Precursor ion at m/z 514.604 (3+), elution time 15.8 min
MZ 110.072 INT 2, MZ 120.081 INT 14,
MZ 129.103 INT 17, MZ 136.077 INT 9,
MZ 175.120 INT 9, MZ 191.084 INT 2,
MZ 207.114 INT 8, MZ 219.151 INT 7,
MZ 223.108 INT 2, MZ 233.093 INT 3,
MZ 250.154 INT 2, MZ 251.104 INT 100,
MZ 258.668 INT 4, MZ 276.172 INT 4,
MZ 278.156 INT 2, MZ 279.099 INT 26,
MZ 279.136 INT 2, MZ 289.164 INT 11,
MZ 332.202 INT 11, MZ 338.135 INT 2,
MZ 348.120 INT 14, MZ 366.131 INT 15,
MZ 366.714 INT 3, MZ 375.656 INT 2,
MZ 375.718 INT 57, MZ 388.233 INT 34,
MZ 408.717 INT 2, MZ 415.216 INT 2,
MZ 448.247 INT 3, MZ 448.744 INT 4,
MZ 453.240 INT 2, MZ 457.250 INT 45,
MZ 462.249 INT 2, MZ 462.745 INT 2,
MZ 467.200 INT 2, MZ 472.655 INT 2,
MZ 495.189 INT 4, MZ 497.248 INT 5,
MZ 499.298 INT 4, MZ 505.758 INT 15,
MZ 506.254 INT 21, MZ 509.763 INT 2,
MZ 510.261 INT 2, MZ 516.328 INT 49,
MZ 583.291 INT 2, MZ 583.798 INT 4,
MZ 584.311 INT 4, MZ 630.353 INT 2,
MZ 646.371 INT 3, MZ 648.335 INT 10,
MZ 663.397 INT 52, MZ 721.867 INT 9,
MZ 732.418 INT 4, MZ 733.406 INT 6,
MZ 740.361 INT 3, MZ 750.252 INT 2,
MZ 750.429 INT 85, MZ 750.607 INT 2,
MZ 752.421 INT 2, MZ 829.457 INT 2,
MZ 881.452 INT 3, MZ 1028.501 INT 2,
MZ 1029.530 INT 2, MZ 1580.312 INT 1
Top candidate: VFEGRPNIVDHMK [highly likely, 90%]
Theoretical neutral mass: 1540.7820 Da
Intensity explained: 16%
Observed mass: 1540.790 Da
Order not shown by the fragments: E3-I8, V9-D10, M12-K13
Fragment assignments:
y2: 278.156
y3: 415.216
y11++: 648.335
y12++: 721.867
b8++: 457.250
y1-H2O: 129.103
b8-H2O++: 448.247
b8-NH3++: 448.744
a2: 219.151
imm(H): 110.072
imm(F): 120.081
Looks chimeric with: DYSFKVNR/2 at m/z 514.77, with y1 175.120, b2 279.099, y2 289.164, b3 366.131, y3 388.233, y4 516.328, y5 663.397, b6 740.361, y6 750.429

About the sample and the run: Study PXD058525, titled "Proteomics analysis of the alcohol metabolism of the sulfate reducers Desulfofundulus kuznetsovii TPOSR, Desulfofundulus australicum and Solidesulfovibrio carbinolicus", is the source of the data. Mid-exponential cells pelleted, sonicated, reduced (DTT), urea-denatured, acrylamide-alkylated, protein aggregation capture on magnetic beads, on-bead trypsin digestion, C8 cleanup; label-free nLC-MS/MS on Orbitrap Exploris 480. Digestion enzyme: trypsin. These are HCD spectra acquired on Orbitrap Exploris 480.